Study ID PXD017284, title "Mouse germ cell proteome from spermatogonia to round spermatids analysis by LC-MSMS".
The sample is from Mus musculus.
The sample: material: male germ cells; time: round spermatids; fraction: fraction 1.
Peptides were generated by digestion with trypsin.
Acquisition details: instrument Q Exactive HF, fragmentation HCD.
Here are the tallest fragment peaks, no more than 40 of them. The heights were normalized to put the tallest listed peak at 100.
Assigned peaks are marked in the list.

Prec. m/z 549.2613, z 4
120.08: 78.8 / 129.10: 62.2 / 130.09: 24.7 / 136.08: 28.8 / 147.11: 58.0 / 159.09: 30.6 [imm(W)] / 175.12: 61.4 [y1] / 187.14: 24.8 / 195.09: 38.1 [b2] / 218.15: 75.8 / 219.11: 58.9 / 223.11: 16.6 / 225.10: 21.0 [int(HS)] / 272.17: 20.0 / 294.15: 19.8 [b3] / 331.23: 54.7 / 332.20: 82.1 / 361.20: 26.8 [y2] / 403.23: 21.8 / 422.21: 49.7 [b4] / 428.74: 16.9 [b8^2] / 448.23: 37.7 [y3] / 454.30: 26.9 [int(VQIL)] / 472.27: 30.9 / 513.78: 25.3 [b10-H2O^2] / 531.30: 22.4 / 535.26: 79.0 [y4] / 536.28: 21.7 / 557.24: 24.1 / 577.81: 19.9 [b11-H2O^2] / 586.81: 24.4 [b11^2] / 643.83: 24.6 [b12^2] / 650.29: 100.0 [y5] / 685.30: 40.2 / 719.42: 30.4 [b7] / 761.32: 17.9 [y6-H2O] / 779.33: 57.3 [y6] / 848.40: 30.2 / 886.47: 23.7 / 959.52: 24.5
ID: HGVQILAHSTQNEEDSSWR
Posterior probability: 99%
Modifications: none | Molecular formula: C92H140N30O33 | Monoisotopic mass: 2193.0199 Da | Bonds covered: 13 of 18 | Protein's organism: Mus musculus | Neutral mass: 2193.016 Da | Stretches of unproven order: H1-G2, I5-A7, S9-Q11